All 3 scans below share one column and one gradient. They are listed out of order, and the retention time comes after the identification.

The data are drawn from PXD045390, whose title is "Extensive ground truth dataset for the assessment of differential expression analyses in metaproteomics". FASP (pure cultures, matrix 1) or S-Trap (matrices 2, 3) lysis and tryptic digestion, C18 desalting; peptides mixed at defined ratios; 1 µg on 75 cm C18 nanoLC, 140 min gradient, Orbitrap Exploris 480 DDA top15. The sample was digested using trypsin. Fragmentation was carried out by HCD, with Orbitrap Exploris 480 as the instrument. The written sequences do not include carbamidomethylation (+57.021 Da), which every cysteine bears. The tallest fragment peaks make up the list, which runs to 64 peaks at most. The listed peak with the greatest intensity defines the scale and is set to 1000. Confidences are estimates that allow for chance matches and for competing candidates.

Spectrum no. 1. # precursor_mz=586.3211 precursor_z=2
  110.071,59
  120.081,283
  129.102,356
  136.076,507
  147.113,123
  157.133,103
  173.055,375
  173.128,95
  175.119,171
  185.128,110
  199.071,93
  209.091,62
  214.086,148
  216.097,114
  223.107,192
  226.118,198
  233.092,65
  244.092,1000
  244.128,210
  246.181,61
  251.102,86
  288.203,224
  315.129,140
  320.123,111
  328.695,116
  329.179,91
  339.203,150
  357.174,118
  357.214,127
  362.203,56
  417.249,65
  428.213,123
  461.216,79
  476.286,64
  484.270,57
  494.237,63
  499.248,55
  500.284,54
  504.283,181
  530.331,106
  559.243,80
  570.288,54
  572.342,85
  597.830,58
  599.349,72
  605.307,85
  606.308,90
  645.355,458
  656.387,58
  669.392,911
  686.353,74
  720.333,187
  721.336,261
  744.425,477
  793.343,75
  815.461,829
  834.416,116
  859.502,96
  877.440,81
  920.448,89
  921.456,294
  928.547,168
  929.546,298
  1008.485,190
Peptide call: DGAIAVN[Deamidated]GQVVK
Certainty: 99%
Identified fragments: 129.102 y1-H2O, 147.113 y1, 173.055 b2, 216.097 a3, 244.092 b3, 246.181 y2, 329.179 a4, 357.174 b4, 428.213 b5, 530.331 y5, 645.355 y6, 744.425 y7, 815.461 y8, 928.547 y9
Eluted at 67.8 min

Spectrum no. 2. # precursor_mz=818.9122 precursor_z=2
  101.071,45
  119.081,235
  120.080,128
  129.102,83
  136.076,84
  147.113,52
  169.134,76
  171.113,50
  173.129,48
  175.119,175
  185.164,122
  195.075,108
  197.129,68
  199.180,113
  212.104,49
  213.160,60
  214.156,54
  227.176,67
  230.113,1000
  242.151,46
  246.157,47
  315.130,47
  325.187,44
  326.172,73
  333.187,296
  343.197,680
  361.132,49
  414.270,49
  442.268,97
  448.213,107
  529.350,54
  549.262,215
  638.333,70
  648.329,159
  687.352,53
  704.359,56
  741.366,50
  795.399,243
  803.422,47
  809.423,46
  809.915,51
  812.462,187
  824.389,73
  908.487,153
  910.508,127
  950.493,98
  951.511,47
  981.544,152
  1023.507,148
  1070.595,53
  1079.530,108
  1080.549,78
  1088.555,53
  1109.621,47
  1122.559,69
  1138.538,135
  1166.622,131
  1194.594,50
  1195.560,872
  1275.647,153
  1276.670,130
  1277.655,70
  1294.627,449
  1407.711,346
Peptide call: TQLVGDDLFVTN[Deamidated]SAR
Certainty: 99%
Identified fragments: 101.071 imm(Q), 120.080 imm(F), 175.119 y1, 185.164 int. LV-CO, 212.104 b2-H2O, 213.160 int. LV, 214.156 int. QL-CO, 230.113 b2, 242.151 int. QL, 246.157 y2, 325.187 b3-H2O, 326.172 b3-NH3, 333.187 y3, 343.197 b3, 414.270 a4, 442.268 b4, 448.213 y4, 549.262 y5, 648.329 y6, 704.359 y13²⁺, 795.399 y7, 908.487 y8, 1023.507 y9, 1088.555 b10, 1138.538 y10, 1195.560 y11, 1294.627 y12, 1407.711 y13
Eluted at 99.8 min

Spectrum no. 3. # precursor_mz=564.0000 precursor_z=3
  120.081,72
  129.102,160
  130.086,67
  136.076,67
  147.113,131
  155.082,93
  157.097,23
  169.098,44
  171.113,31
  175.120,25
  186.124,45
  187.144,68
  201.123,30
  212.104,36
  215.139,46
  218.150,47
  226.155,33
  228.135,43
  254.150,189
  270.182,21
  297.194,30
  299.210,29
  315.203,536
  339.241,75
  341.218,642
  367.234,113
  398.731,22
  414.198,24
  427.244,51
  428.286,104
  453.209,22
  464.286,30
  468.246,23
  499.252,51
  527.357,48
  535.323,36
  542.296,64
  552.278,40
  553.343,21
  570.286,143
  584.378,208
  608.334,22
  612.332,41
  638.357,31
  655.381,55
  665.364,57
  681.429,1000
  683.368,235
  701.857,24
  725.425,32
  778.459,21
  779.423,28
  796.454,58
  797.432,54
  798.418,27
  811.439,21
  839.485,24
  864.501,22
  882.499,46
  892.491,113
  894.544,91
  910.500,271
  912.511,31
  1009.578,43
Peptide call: AN[Deamidated]GGLGVLLGGVPGVLPAK
Certainty: 95%
Identified fragments: 129.102 y1-H2O, 130.086 y1-NH3, 147.113 y1, 155.082 int. PG, 157.097 int. GV, 169.098 int. PA, 171.113 int. GL, 201.123 y2-NH3, 218.150 y2, 228.135 int. GGL, 254.150 int. GVP, 270.182 int. LGV, 297.194 y3-H2O, 315.203 y3, 341.218 y7²⁺, 367.234 int. PGVL, 414.198 b5, 428.286 y4, 453.209 b6-H2O, 464.286 int. PGVLP, 527.357 y5, 535.323 int. PGVLPA, 542.296 a7, 552.278 b7-H2O, 570.286 b7, 584.378 y6, 655.381 a8, 665.364 b8-H2O, 681.429 y7, 683.368 b8, 779.423 b9-NH3, 796.454 b9, 882.499 a11, 892.491 b11-H2O, 894.544 y10, 910.500 b11, 1009.578 b12
Eluted at 123.5 min